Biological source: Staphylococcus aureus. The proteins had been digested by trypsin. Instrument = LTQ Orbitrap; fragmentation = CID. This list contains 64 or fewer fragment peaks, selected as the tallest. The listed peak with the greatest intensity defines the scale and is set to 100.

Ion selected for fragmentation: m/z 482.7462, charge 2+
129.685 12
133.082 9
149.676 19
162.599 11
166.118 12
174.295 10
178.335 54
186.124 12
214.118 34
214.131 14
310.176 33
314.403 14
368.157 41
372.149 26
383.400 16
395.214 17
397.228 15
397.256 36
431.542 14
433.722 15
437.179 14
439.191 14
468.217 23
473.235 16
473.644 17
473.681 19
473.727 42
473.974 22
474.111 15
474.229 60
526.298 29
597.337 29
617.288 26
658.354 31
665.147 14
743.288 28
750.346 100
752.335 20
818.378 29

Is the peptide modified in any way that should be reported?
Yes, this peptide carries cyclisation to pyroglutamate on the N-terminus.

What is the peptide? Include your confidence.
(-17.03)-QQQAELHK
Conf.: highly likely, 90%

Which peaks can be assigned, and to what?
ion	m/z
b3	368.157
y3	397.256
b4	439.191
precursor-NH3 2+	474.229
y4	526.298
y5	597.337
b7	818.378

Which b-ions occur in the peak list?
b3, b4 and b7.

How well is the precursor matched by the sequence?
The computed m/z is 482.7460; the error is therefore +0.5 ppm.